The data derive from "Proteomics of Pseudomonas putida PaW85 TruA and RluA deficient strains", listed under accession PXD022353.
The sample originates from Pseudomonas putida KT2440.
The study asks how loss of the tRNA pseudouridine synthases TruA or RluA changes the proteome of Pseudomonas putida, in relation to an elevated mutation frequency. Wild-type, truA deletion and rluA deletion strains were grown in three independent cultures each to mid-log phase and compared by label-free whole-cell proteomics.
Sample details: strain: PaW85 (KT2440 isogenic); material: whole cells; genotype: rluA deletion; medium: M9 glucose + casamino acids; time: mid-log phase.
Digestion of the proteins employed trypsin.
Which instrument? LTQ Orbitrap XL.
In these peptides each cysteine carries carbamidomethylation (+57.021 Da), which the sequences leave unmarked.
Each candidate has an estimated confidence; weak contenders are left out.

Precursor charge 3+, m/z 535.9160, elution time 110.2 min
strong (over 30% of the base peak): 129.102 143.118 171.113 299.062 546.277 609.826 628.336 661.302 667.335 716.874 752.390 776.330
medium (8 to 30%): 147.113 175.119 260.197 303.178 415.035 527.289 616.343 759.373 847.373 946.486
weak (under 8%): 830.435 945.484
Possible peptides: {"AKELADMADDGWQR": 0.99}
Elemental formula: C67H104N20O24S
Monoisotopic mass: 1604.7253 Da
Error: +0.5 ppm
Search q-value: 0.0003
Observed mass: 1604.726 Da
Order taken from the database: A1-D6, G11-W12
Ions assigned:
y1+ +R: 175.119
y2+ +Q: 303.178
y4+ +GW: 546.277
y5+ +D: 661.302
y6+ +D: 776.330
y7+ +A: 847.373
b6+: 628.336
b7+ +M: 759.373